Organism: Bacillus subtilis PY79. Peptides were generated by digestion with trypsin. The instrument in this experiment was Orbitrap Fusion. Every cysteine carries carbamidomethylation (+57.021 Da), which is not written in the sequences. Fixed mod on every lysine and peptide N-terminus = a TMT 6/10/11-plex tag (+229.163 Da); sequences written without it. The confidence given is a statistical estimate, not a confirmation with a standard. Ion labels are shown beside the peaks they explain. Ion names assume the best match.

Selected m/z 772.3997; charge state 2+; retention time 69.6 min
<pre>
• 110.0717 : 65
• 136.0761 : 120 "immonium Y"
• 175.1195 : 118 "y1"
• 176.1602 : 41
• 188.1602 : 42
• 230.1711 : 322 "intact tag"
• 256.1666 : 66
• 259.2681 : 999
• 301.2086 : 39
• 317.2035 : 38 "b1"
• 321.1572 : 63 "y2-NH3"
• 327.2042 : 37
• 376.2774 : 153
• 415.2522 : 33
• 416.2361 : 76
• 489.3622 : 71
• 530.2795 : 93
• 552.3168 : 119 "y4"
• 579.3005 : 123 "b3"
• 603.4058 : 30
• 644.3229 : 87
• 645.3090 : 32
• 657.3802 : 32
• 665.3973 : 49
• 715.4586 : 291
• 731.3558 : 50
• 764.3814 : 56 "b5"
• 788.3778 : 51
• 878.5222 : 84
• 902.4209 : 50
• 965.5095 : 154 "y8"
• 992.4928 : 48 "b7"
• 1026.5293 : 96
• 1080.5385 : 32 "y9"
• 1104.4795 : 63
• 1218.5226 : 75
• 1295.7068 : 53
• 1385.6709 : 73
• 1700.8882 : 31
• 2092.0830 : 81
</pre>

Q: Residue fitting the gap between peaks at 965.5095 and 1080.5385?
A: The difference is 115.0290, which corresponds to asparagine (N) with deamidation, residue mass 115.0269.

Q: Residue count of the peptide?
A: 11 amino acid residues.

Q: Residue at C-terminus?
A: Arginine (R)

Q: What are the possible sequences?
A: SFN[+0.9840]ANLDTLYR, probability 99%

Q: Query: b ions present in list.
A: b1, b3, b5 and b7.

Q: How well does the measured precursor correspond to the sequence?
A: Theoretical m/z = 772.4013, thus error = -2.1 ppm.

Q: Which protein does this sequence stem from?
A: Zinc-dependent sulfurtransferase SufU (sufU, O32163), residues 2 to 12.